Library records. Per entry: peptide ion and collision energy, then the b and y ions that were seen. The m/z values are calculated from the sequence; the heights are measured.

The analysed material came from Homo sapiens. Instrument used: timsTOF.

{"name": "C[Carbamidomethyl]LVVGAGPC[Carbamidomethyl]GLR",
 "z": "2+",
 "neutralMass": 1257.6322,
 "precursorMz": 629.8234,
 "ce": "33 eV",
 "masses": [274.122, 345.224, 373.190, 472.259, 529.280, 602.308, 657.339, 659.329, 730.366, 787.388, 886.456, 985.525, 1098.609],
 "heights": [34, 39, 29, 50, 25, 46, 32, 39, 46, 100, 82, 84, 33],
 "ann": ["b2", "y3", "b3", "b4", "b5", "y5", "b7", "y6", "y7", "y8", "y9", "y10", "y11"]}

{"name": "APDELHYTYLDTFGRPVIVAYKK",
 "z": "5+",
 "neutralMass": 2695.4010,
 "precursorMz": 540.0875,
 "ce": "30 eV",
 "masses": [413.167, 509.308, 602.288, 608.377, 639.390, 659.801, 710.325, 747.427, 803.969, 820.529, 885.501],
 "heights": [50, 88, 66, 51, 100, 43, 61, 77, 64, 49, 36],
 "ann": ["b4", "y4", "b10++", "y5", "y11++", "b11++", "b12++", "y13++", "y14++", "y7", "y15++"]}

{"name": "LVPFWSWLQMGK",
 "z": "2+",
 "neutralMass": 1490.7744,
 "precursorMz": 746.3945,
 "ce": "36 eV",
 "masses": [335.175, 457.281, 463.233, 576.317, 762.397, 849.429, 1035.508, 1182.576, 1279.629, 1378.698],
 "heights": [43, 60, 34, 50, 100, 38, 94, 29, 47, 41],
 "ann": ["y3", "b4", "y4", "y5", "y6", "y7", "y8", "y9", "y10", "y11"]}